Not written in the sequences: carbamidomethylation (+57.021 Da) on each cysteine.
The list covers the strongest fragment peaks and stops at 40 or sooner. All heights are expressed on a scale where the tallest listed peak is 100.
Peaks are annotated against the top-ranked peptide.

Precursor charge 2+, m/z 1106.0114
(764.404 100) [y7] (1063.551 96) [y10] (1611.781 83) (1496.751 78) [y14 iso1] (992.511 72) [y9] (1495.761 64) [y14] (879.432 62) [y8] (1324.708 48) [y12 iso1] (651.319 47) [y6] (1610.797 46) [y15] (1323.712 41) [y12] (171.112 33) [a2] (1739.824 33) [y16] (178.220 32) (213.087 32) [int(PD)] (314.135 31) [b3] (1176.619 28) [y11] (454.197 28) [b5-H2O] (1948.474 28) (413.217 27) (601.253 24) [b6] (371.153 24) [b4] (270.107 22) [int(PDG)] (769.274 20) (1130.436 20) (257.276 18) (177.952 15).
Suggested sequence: TPDGTEN(deam)GDFLALDLGGTNFR, probability 40%; or something else, probability 60%

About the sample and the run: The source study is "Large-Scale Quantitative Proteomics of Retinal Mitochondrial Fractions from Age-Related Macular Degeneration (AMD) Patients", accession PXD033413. The sample derives from Homo sapiens. The sample: material: retinal pigment epithelium, organelle-enriched fraction; clinical group: no AMD (Minnesota Grading System stage 1). The enzyme used for digestion was trypsin. Run on Orbitrap Fusion Lumos.